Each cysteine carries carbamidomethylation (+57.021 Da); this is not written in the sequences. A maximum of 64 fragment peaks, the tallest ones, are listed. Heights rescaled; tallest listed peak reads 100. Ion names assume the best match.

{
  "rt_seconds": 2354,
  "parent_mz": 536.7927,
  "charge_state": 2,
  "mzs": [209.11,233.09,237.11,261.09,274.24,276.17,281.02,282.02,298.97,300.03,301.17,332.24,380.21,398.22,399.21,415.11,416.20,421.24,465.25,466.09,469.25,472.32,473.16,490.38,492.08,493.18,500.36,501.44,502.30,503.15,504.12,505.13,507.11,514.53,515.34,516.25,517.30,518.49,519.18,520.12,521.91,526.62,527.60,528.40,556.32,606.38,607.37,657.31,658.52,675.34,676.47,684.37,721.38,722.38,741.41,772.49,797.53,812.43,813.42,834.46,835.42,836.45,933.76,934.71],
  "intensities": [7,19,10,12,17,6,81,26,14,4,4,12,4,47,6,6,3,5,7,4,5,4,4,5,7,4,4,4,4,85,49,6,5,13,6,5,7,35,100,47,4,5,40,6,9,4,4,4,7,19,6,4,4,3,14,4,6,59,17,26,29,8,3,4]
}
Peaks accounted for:
233.09	a2
261.09	b2
301.17	y3
332.24	b3
380.21	y4-H2O
398.22	y4
399.21	y4 M+1
469.25	y5
517.30	b5
527.60	prec-H2O(2+)
556.32	y6
657.31	b7-H2O
675.34	b7
676.47	b7 M+1
684.37	y7
741.41	y8
772.49	b8
812.43	y9
813.42	y9 M+1
Peptide call: FIAGQSAPPGK (confidence 99%)
PTMs: none | Formula: C49H77N13O14 | Precursor mass error: -0.4 ppm | Matched intensity: 30% | Taxon: Myxococcus xanthus | Cleavage: one end was not made by the enzyme

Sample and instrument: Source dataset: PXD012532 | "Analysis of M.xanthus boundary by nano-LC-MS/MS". Sample origin: Myxococcus xanthus DK 1622. Experimental condition: strain: DK1622; material: colony cells from interaction zone; medium: CTT agar (1.5%); pairing: wild type with wild type (non-boundary); genotype: wild type. The sample was digested using trypsin. Spectra were recorded on LTQ Orbitrap Velos using CID fragmentation. MS2 resolution: low (0.5 m/z tolerance).